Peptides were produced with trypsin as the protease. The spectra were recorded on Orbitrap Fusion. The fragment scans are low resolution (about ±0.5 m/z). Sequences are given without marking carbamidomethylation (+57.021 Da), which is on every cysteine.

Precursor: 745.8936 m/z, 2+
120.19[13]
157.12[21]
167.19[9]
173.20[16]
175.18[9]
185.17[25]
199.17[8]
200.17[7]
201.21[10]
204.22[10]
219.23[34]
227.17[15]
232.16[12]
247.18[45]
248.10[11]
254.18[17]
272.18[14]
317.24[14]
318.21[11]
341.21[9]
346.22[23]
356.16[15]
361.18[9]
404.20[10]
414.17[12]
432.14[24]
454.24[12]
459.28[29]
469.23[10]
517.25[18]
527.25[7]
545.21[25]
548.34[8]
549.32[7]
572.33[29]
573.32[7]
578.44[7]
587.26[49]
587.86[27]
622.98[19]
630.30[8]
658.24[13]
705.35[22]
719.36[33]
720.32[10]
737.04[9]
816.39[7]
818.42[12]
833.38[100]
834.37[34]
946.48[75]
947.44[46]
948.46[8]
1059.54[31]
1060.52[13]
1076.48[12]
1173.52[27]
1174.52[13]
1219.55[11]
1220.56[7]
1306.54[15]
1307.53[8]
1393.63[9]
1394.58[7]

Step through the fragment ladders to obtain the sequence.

Neutral precursor mass: 1489.773 Da, from m/z 745.8936 at charge 2+.

The y series is read from the C-terminus and starts from water plus a proton (19.018):
y1 175.18: +156.16 = R
y2 232.16: +56.98 = G
y3 346.22: +114.06 = N
y4 459.28: +113.06 = L/I
y5 572.33: +113.05 = L/I
y6 719.36: +147.03 = F
y7 833.38: +114.02 = N
y8 946.48: +113.10 = L/I
y9 1059.54: +113.06 = L/I
y10 1219.55: +160.01 = C(+57.02)
y11 1306.54: +86.99 = S
y12 1393.63: +87.09 = S
The gap from the last y ion to the whole peptide (MH+) is 97.15, which corresponds to P

b series, read from the N-terminus, beginning at a proton (1.007):
b2 185.17: +184.16 = possibly A + L/I, or P + S (order not shown)
b3 272.18: +87.01 = S
b4 432.14: +159.96 = C(+57.02)
b5 545.21: +113.07 = L/I
b6 658.24: +113.03 = L/I

Peptide match PSSCLINFLLNGR; calc. mass 1489.771 Da. The steps do not tell L from I, so the letters chosen there are not shown by the ladders.

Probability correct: 99%
Matched peaks: 175.18 y1; 232.16 y2; 346.22 y3; 459.28 y4; 572.33 y5; 719.36 y6; 833.38 y7; 946.48 y8; 1059.54 y9; 1219.55 y10; 1306.54 y11; 1393.63 y12; 185.17 b2; 272.18 b3; 432.14 b4; 545.21 b5; 658.24 b6; 816.39 y7-NH3; 167.19 b2-H2O; 254.18 b3-H2O; 414.17 b4-H2O; 527.25 b5-H2O; 404.20 a4; 517.25 a5; 630.30 a6; 157.12 a2 or y1-H2O; 737.04 precursor-H2O++; 120.19 imm(F); 573.32 y5 13C; 720.32 y6 13C; 834.37 y7 13C; 947.44 y8 13C; 1060.52 y9 13C; 1220.56 y10 13C; 1307.53 y11 13C; 1394.58 y12 13C